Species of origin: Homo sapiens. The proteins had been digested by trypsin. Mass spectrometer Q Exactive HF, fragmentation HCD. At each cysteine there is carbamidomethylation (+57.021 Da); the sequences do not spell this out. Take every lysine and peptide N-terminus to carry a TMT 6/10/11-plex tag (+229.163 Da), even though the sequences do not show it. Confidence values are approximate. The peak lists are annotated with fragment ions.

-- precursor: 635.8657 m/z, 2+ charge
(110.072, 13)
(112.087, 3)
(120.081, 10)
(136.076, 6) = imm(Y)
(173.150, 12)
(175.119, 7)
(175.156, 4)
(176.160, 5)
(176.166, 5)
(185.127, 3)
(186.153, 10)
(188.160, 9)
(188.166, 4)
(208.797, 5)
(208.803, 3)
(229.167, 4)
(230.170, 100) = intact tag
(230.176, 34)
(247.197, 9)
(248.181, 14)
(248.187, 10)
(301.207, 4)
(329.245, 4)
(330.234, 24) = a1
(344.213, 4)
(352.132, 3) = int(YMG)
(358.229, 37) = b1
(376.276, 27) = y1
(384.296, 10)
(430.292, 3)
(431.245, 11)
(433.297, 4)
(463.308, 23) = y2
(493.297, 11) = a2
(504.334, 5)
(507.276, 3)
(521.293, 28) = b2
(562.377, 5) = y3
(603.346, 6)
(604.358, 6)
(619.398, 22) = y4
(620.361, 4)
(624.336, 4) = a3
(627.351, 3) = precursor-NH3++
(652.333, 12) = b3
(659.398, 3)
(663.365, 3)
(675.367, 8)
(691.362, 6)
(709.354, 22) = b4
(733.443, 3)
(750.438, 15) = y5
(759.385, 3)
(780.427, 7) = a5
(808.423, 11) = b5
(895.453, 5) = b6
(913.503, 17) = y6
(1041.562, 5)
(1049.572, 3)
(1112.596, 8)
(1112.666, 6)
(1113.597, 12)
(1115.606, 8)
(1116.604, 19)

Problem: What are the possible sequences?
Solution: QYMGVSK (confidence 0.99)

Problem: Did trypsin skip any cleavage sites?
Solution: No missed sites.

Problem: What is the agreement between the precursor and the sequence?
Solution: A theoretical m/z of 635.8651 puts the error at +0.9 ppm.

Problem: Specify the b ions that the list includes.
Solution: b1, b2, b3, b4, b5 and b6.

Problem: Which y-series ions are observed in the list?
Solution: y1, y2, y3, y4, y5 and y6.